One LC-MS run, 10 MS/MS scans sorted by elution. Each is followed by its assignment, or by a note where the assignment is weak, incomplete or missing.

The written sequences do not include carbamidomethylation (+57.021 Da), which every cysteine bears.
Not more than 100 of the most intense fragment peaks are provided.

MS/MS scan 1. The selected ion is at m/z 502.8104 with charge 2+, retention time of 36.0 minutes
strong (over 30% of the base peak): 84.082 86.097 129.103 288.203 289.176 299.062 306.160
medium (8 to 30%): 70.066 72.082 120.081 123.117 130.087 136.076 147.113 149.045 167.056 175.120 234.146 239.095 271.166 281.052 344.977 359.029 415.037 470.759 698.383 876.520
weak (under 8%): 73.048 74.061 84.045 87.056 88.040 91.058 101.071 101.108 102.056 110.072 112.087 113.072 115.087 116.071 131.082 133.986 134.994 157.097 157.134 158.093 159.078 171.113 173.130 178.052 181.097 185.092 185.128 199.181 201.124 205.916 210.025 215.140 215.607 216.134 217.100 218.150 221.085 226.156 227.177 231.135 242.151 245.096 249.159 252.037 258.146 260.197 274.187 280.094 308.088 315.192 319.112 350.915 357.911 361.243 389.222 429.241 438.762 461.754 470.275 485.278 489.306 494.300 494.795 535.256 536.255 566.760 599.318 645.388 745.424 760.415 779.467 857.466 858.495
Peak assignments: y1 = 147.113; y2 = 260.197; y3 = 361.243; y7 = 779.467; y8 = 876.520; y8²⁺ = 438.762; b2 = 226.156; b7 = 745.424; y1-H2O = 129.103; y1-NH3 = 130.087; a1 = 101.108; prec-NH3²⁺ = 494.300; imm(P) = 70.066; imm(T) = 74.061; imm(K-NH3) = 84.082; imm(L/I) = 86.097; imm(F) = 120.081
Matches:
1. KPSFIATIK, weak

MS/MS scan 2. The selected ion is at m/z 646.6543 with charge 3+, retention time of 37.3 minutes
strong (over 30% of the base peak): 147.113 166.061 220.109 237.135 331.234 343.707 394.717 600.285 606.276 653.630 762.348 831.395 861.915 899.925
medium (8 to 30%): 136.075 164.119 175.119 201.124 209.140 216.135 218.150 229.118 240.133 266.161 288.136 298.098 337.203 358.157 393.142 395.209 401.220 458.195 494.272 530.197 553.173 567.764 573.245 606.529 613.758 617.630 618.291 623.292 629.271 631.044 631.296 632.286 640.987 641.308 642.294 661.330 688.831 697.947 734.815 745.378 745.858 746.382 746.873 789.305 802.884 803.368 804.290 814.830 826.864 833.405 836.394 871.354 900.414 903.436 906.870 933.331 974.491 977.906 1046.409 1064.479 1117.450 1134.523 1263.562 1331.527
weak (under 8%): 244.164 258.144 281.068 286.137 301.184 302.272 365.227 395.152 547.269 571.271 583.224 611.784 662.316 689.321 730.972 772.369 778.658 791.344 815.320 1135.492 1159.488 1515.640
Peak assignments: y1 = 175.119; y6²⁺ = 343.707; y7²⁺ = 401.220; y9²⁺ = 547.269; y11²⁺ = 661.330; y13²⁺ = 746.382; b6-NH3 = 600.285; prec-NH3³⁺ = 640.987; imm(Y) = 136.075
Matches:
1. SK(+14.02)GCGIVEYEDIRGANR, moderate

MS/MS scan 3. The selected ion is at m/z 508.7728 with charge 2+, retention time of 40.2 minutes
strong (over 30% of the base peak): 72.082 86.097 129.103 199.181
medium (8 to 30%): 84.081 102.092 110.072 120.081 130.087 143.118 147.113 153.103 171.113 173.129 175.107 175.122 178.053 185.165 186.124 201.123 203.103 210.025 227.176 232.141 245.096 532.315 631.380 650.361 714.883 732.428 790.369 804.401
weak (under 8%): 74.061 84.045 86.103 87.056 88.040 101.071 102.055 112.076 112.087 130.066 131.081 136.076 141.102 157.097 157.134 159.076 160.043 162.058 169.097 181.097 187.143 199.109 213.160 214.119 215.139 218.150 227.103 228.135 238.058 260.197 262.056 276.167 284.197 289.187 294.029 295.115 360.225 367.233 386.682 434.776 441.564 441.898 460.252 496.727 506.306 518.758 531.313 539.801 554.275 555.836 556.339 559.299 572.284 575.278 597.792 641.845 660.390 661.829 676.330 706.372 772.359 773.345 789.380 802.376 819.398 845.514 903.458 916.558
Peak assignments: y1 = 147.113; y2 = 218.150; y3 = 289.187; y4 = 360.225; y1-H2O = 129.103; y1-NH3 = 130.087; y2-NH3 = 201.123; imm(E-H2O) = 84.045; imm(K-NH3) = 84.081; imm(Q) = 101.071; imm(E) = 102.055
Matches:
1. KQAEEAAAAK, weak

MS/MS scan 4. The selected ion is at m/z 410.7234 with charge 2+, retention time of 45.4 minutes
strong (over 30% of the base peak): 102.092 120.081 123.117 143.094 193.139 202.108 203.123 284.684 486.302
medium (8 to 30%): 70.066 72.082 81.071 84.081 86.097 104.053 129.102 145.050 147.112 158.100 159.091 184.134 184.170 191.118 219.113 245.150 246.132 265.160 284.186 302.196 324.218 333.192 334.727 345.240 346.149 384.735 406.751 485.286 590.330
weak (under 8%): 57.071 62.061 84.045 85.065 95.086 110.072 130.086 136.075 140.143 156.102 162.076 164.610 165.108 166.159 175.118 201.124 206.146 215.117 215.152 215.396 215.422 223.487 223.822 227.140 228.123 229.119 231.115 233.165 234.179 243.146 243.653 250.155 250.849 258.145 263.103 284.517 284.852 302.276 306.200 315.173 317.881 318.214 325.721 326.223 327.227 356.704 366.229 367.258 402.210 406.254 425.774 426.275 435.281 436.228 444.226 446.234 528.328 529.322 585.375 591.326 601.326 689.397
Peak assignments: y1 = 147.112; y2 = 333.192; y5 = 590.330; y6 = 689.397; b2 = 231.115; y1-H2O = 129.102; y1-NH3 = 130.086; y4-H2O = 485.286; a2 = 203.123; prec-NH3²⁺ = 402.210; imm(V) = 72.082; imm(K-NH3) = 84.081; imm(L/I) = 86.097; imm(M) = 104.053; imm(W) = 159.091
Matches:
1. MVSGIWK, weak

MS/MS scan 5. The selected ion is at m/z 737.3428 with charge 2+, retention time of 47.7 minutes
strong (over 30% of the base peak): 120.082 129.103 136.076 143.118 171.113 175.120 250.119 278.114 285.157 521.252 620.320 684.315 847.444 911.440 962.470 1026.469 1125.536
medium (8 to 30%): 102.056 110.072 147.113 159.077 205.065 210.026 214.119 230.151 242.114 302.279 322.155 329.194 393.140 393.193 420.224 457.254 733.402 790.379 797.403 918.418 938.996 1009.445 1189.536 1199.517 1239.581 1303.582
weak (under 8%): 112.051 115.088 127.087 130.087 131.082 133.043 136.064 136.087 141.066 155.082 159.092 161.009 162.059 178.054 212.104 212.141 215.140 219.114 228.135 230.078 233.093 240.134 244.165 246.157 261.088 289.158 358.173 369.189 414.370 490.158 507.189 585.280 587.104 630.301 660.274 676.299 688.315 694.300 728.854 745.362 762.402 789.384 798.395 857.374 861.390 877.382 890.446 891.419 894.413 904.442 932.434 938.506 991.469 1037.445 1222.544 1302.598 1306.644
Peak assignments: -
Matches: no confident match

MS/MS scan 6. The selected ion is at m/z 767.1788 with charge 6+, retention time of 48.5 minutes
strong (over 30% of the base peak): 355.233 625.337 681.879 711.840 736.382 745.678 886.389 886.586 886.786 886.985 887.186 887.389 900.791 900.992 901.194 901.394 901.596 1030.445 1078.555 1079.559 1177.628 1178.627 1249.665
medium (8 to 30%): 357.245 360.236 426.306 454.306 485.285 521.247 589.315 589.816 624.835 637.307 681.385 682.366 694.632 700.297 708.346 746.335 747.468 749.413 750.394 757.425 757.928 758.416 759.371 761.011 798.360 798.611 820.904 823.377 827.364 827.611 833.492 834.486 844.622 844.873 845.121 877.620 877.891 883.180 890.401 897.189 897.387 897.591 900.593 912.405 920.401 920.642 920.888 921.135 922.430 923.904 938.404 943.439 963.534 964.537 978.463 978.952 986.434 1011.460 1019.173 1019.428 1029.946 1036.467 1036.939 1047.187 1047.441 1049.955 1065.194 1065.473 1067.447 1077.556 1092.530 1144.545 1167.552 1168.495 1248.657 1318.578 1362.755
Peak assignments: -
Matches: not identified

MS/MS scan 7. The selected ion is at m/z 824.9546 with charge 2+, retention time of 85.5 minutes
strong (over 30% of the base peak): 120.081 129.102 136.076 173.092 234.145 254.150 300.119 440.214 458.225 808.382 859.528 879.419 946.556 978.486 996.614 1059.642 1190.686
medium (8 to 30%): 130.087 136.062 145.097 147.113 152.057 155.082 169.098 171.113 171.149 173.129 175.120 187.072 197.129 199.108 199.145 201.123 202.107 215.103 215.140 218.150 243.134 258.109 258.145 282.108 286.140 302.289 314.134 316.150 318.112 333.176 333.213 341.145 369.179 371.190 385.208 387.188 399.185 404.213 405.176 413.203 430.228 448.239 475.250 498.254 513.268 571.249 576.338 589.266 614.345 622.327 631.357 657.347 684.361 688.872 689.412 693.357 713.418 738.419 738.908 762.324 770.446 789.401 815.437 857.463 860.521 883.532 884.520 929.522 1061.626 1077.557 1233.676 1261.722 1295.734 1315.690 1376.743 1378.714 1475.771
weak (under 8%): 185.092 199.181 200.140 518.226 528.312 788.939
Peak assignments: -
Matches: no reliable match
Several fragments fit a peptide of similar m/z: AKTAGVEIILPSDVVVADAFAADAK (3+), giving y1 = 147.113; b2 = 200.140; y2 = 218.150; y3 = 333.176; y4 = 404.213; y5 = 475.250; b6 = 528.312; y7 = 693.357; y8 = 808.382; y9 = 879.419; y10 = 978.486; b10 = 996.614; y11 = 1077.557

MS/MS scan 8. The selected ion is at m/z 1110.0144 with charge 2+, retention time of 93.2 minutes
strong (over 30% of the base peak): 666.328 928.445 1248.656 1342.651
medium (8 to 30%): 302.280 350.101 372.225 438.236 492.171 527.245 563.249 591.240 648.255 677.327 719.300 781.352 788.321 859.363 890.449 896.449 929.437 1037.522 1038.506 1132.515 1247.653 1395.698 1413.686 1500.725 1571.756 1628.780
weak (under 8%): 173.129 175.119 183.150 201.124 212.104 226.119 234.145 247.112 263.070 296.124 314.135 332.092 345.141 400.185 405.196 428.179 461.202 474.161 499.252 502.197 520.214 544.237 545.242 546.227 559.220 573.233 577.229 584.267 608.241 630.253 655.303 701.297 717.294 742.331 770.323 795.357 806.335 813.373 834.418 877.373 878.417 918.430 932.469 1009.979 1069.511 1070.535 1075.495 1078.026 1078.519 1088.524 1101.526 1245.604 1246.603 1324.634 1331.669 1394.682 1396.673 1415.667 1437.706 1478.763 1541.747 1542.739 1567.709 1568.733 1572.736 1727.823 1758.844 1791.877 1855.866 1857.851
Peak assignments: -
Matches: no confident match

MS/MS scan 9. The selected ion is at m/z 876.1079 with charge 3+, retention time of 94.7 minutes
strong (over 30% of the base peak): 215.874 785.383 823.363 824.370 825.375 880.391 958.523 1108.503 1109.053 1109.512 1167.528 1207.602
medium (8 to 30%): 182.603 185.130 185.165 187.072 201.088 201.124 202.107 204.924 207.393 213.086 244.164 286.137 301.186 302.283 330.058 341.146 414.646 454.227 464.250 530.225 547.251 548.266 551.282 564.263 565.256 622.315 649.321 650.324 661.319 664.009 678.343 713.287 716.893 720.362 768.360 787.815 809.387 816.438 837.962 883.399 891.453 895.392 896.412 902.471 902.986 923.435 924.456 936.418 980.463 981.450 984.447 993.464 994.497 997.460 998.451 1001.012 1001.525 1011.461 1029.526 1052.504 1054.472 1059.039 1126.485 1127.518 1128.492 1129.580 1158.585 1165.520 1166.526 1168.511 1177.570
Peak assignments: -
Matches: none found

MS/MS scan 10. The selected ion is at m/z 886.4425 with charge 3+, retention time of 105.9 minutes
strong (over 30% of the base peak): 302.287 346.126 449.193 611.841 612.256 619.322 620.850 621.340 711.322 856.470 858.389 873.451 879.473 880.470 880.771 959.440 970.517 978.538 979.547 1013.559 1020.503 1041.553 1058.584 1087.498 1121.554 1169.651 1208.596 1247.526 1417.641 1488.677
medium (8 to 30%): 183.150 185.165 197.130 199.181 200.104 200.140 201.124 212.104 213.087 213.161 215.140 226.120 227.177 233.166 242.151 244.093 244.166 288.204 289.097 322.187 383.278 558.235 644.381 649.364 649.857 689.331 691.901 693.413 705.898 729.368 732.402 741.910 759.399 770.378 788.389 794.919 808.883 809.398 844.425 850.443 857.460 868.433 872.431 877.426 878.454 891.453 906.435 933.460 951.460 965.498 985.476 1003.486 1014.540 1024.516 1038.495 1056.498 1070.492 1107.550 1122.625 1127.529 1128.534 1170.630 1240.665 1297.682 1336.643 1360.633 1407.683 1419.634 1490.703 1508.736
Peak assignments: -
Matches: none found

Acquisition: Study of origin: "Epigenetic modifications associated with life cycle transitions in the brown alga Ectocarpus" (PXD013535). Biological source: Ectocarpus siliculosus. Sample details: strain: Ec32; material: histones from isolated nuclei; extract: acid-extracted histones, SDS-PAGE gel band, protease digest. The enzyme used for digestion was trypsin. Measured on Q Exactive HF-X (HCD).